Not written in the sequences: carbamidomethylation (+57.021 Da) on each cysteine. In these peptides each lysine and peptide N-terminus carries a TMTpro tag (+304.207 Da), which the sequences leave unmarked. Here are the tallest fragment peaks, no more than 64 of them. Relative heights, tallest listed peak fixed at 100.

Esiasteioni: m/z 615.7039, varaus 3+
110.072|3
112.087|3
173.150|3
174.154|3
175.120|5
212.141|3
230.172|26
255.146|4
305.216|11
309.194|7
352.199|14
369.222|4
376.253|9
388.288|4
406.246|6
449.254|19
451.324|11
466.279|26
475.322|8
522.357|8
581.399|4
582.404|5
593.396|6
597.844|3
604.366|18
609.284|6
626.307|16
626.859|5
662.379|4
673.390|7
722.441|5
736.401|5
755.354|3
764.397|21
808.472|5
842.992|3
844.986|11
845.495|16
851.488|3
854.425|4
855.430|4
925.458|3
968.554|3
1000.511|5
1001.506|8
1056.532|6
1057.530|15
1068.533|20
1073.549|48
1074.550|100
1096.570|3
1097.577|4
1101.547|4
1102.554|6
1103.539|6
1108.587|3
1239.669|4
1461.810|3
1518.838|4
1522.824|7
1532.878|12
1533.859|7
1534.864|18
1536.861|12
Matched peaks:
y1 +K 451.32
y2 +A 522.36
y3 +A 593.40
y4 +E 722.44
y5 +E 851.49
y7 +QE 1108.59
b5²⁺ 626.86
b6²⁺ +A 662.38
whole tag 305.22
Potential peptides:
  KQEEEAAK | 0.90
Molecular formula: C62[13C]21H140N14[15N]6O25 | Monoisotopic mass: 1844.0825 Da | Error: +4.0 ppm | Share of listed intensity explained: 9% | Cleavages seen: 6 of 7 | Neutral mass: 1844.090 Da | Stretches of unproven order: Q2-E3

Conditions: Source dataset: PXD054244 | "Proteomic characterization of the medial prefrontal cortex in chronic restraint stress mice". Derived from Mus musculus. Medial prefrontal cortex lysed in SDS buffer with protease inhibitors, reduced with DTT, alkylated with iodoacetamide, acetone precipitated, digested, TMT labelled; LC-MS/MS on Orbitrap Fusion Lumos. For digestion, trypsin was used. Source instrument: Orbitrap Fusion Lumos.